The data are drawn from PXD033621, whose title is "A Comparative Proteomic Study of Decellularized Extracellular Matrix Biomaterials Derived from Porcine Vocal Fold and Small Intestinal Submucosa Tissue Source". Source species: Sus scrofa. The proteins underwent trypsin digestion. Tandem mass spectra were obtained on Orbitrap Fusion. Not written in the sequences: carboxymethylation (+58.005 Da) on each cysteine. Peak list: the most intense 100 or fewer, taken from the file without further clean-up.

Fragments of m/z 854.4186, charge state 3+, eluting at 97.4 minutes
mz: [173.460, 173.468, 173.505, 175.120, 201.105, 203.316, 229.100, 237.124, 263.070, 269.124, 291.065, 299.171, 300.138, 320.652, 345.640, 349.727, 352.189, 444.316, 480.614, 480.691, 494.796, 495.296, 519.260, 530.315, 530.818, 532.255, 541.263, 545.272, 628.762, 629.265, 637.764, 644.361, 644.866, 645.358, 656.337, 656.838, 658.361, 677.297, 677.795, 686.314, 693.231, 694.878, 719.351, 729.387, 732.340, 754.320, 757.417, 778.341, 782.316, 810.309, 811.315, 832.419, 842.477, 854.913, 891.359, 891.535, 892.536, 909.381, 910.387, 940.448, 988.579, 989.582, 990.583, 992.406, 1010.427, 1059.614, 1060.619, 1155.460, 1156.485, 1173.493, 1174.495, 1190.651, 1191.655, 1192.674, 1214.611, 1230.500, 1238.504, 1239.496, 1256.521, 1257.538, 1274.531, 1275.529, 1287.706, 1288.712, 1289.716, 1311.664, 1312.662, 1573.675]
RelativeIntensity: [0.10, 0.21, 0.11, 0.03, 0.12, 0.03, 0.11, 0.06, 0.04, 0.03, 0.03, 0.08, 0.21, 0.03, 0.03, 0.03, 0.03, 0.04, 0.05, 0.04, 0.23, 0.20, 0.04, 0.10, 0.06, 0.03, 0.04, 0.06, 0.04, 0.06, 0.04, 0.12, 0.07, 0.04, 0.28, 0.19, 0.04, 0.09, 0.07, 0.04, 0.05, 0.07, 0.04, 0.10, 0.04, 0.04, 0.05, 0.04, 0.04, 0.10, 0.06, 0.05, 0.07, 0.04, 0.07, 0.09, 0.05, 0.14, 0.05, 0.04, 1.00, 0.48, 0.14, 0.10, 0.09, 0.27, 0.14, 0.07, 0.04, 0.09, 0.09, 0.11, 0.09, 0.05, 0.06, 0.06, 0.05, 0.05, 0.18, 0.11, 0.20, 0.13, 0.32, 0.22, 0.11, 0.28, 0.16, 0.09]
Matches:
1) ECPEGHVVTYTPMAPGNYLIAIK (99%)
PTMs: only the fixed ones | Elemental formula: C115H177N27O35S2 | Precursor mass error: -0.1 ppm | Backbone bonds with an ion: 11 of 22 | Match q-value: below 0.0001
Annotation: {"444.316": "y4", "891.535": "y8", "988.579": "y9", "494.796": "y9^2+", "1059.614": "y10", "530.315": "y10^2+", "1190.651": "y11", "1287.706": "y12", "644.361": "y12^2+", "694.878": "y13^2+", "291.065": "b2", "810.309": "b7", "909.381": "b8", "1010.427": "b9", "1173.493": "b10", "1274.531": "b11", "637.764": "b11^2+", "1573.675": "b14", "693.231": "b6-H2O", "891.359": "b8-H2O", "992.406": "b9-H2O", "1155.460": "b10-H2O", "1256.521": "b11-H2O", "628.762": "b11-H2O^2+", "677.297": "b12-H2O^2+", "778.341": "b14-H2O^2+", "263.070": "a2", "782.316": "a7", "201.105": "internal-PM-CO", "229.100": "internal-PM", "269.124": "internal-PGN", "300.138": "internal-PMA", "545.272": "internal-PGNYL", "658.361": "internal-PGNYLI", "495.296": "y9^2+ isotope", "530.818": "y10^2+ isotope", "629.265": "b11-H2O^2+ isotope", "644.866": "y12^2+ isotope", "677.795": "b12-H2O^2+ isotope", "811.315": "b7 isotope", "892.536": "y8 isotope", "910.387": "b8 isotope", "989.582": "y9 isotope", "990.583": "y9 2nd isotope", "1060.619": "y10 isotope", "1174.495": "b10 isotope", "1191.655": "y11 isotope", "1275.529": "b11 isotope", "1288.712": "y12 isotope", "1289.716": "y12 2nd isotope"}